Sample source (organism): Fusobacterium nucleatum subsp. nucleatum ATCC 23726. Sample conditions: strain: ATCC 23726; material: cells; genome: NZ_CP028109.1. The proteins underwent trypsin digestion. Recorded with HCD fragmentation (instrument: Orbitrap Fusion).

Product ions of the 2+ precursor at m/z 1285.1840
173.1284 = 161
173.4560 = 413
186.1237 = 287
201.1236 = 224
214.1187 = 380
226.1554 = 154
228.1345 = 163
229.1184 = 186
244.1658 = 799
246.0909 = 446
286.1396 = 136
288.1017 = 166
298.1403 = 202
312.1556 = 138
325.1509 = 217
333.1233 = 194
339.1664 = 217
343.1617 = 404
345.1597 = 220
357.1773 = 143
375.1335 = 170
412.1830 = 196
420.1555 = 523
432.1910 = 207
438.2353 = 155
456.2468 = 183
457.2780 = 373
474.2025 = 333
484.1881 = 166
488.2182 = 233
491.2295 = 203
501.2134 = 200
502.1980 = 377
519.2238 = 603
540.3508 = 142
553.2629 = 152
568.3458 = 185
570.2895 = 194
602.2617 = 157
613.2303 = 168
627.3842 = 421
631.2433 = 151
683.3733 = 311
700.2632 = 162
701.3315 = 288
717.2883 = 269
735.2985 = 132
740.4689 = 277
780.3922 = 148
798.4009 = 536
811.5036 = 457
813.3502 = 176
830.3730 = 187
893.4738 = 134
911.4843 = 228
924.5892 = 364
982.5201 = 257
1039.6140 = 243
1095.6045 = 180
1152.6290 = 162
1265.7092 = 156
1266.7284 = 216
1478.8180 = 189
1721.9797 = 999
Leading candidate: SSMNVESIPTGSINLDIALGIGGVPK (prob. 90%)
Modified residues: none
Elemental formula: C111H189N29O38S
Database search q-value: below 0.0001
Organism: Fusobacterium nucleatum
Peaks accounted for: int(SI-CO) 173.13, int(NV-CO) 186.12, int(SI) 201.12, int(NV) 214.12, y(2)-H2O 226.16, int(IN) 228.13, int(VE) 229.12, y(2) 244.17, int(MN) 246.09, b(3)-H2O 288.10, int(NVE-H2O) 325.15, int(SMN) 333.12, int(NVE) 343.16, int(MNV) 345.16, b(4) 420.16, int(SMNV) 432.19, int(INLD) 456.25, y(5) 457.28, int(MNVE) 474.20, a(5) 491.23, b(5)-H2O 501.21, b(5)-NH3 502.20, b(5) 519.22, int(PTGSIN) 570.29, y(7) 627.38, b(6)-NH3 631.24, b(7)-H2O 717.29, b(7) 735.30, y(8) 740.47, y(9) 811.50, b(8)-H2O 830.37, y(10) 924.59, y(11) 1039.61, y(18) 1721.98